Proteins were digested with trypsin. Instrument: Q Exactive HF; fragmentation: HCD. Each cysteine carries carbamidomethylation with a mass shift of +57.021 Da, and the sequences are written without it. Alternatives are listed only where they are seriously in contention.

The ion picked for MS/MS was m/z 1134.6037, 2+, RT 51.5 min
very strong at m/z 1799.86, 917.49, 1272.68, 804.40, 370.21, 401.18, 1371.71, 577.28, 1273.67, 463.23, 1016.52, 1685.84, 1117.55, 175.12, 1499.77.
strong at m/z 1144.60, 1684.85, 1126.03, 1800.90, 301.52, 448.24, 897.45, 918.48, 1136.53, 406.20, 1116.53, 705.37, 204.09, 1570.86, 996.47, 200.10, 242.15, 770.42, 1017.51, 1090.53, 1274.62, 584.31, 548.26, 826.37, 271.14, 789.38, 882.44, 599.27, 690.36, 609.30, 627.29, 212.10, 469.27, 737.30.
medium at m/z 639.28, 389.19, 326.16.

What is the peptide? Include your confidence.
VAAQVDGGAQVQQVLNIECLR
Certainty: firm, 99%

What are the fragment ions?
175.12 = y1, 242.15 = b3, 271.14 = int. AAQ, 370.21 = b4, 448.24 = y3, 469.27 = b5, 577.28 = y4, 584.31 = b6, 690.36 = y5, 804.40 = y6, 897.45 = b10, 917.49 = y7, 1144.60 = y9, 1272.68 = y10, 1570.86 = y13, 1684.85 = y15, 1685.84 = y15 isotope

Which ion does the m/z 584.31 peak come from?
You are looking at b6 at m/z 584.31, which corresponds to the first 6 residues (VAAQVD), charge 1+.